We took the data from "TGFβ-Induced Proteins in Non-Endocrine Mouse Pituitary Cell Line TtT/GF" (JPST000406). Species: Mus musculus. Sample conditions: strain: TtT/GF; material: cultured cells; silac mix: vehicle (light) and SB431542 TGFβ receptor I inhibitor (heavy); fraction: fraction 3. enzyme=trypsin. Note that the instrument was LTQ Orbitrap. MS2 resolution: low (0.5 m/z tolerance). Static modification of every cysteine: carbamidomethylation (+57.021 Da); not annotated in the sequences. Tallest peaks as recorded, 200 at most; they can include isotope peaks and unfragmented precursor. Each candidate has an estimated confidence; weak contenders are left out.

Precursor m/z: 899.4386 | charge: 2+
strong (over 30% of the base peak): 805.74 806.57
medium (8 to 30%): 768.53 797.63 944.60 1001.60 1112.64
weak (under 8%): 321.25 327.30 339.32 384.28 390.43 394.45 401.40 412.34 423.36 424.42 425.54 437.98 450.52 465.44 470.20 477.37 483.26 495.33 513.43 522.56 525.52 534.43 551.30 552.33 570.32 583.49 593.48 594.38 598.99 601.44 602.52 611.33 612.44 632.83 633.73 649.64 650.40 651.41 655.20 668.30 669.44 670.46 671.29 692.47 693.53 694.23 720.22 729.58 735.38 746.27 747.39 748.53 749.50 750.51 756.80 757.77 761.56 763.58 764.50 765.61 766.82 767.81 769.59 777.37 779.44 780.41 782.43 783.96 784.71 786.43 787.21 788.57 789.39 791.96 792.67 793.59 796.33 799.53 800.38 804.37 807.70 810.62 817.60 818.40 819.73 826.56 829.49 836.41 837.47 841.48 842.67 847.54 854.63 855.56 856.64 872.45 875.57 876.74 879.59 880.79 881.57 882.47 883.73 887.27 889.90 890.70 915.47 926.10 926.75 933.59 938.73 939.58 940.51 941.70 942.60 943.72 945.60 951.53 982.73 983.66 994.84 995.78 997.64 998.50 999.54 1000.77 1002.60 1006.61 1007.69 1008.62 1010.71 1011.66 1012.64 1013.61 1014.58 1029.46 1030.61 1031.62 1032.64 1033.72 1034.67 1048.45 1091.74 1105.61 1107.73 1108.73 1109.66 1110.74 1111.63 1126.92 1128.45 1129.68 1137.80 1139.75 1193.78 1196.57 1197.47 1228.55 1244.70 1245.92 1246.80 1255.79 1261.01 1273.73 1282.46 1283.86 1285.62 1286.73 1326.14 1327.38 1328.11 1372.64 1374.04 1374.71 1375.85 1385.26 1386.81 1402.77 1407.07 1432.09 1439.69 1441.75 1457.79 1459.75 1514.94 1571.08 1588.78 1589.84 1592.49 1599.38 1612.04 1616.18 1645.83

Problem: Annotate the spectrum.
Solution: y7 = 693.53, y8 +G = 750.51, y9 +P = 847.54, y10 +P = 944.60, y11 +G = 1001.60, y12 +Q = 1129.68, y14 +GV = 1285.62, y15 +T = 1386.81, y18++ +PGA = 806.57, b8 = 669.44, b10 +QG = 854.63, b17 = 1459.75, b18 +E = 1588.78, y12-H2O = 1111.63, y12-NH3 = 1112.64, b8-H2O = 651.41, b9-H2O = 779.44, b10-H2O = 836.41, b9 or y18-H2O++ = 797.63, b8 13C = 670.46, b10 13C = 855.56, y10 13C = 945.60, y11 13C = 1002.60, y14 13C = 1286.73, b18 13C = 1589.84

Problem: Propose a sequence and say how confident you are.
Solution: GEPGATGVQGPPGPAGEEGK[+6.0201] (high)

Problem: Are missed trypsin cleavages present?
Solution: Count: 0.

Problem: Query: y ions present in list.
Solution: y7, y8, y9, y10, y11, y12, y14, y15 and y18.

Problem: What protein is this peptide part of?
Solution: Collagen alpha-1(I) chain (Col1a1, P11087), residues 438 to 457.